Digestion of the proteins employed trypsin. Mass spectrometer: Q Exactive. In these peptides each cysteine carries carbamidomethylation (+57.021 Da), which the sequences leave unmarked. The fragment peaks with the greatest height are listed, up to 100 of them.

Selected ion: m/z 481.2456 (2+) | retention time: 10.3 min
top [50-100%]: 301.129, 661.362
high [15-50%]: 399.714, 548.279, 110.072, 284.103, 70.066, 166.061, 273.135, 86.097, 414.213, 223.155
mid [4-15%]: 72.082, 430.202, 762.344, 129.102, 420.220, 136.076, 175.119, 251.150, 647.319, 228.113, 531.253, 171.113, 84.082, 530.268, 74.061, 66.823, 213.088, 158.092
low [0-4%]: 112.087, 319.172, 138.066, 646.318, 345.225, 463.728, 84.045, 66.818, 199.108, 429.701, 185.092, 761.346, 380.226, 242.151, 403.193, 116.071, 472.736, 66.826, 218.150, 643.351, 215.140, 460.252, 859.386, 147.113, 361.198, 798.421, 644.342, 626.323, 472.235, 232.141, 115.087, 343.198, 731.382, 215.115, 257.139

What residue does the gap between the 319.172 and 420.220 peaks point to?
The gap comes to 101.048. The residue that fits is threonine (T), residue mass 101.048.

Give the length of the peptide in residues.
8 amino acid residues.

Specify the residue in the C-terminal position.
Arginine (R).

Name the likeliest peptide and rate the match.
* YHIQTSGR, high

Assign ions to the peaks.
74.06 imm. T, 84.05 imm. Q-NH3, 86.10 imm. L/I, 110.07 imm. H, 112.09 imm. R-NH3, 136.08 imm. Y, 158.09 y1-NH3, 175.12 y1, 215.12 y2-NH3, 223.16 int(HI-CO), 232.14 y2, 242.15 int(IQ), 251.15 int(HI), 273.14 a2, 301.13 b2, 319.17 y3, 343.20 int(IQT), 399.71 y7++, 403.19 y4-NH3, 414.21 b3, 420.22 y4, 472.74 precursor-NH3++, 530.27 y5-H2O, 531.25 y5-NH3, 548.28 y5, 643.35 y6-H2O, 644.34 y6-NH3, 661.36 y6, 798.42 y7

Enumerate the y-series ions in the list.
y1, y2, y3, y4, y5, y6 and y7.

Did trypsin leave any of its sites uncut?
No missed cleavages.

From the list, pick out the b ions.
b2 and b3.